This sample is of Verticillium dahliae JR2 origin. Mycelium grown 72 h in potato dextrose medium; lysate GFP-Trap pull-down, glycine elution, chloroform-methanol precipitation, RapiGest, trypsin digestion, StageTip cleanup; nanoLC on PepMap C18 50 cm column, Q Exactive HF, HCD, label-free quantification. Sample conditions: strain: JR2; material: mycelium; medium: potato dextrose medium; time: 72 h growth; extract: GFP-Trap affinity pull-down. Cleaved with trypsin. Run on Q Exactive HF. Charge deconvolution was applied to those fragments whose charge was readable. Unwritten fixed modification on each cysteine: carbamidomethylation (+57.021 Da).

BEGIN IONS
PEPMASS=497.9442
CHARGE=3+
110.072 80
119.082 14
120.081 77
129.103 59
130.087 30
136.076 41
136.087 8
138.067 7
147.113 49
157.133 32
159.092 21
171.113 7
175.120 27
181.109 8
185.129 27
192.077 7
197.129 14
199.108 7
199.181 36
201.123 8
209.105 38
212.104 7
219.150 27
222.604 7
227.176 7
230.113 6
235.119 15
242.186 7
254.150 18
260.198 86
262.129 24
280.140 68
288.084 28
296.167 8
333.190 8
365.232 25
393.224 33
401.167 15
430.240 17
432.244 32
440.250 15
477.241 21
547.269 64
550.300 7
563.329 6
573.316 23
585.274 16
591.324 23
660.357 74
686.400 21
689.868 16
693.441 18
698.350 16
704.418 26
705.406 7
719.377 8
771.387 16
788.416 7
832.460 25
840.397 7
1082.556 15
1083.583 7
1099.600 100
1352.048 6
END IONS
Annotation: y1 +K 147.11, y2 +L 260.20, y4 +GD 432.24, y5 +D 547.27, y6 +L 660.36, y7 +Q 788.42, y10 +PTL 1099.60, y10++ 550.30, y13++ +AAH 689.87, b2 +IA 185.13, b4 +AH 393.22, b6 +PT 591.32, b6++ 296.17, b7 +L 704.42, b8 +Q 832.46, y1-H2O 129.10, y1-NH3 130.09, y2-H2O 242.19, y7-NH3 771.39, y10-NH3 1082.56, b6-H2O 573.32, b7-H2O 686.40, a2 157.13, a4 365.23, a6 563.33, PT-CO internal 171.11, AH-CO internal 181.11, PT internal 199.11, AH internal 209.11, HP internal 235.12, AAH internal 280.14, DGD internal 288.08, LDGD internal 401.17, PTLQ internal 440.25, imm H 110.07
Candidate peptides:
  IAAHPTLQLDGDLK, very high, 99%
Modified residues: none
Bonds covered: 10 of 13
Precursor neutral mass: 1490.811 Da
Order not shown by the fragments: A3-H4, P5-T6, G11-D12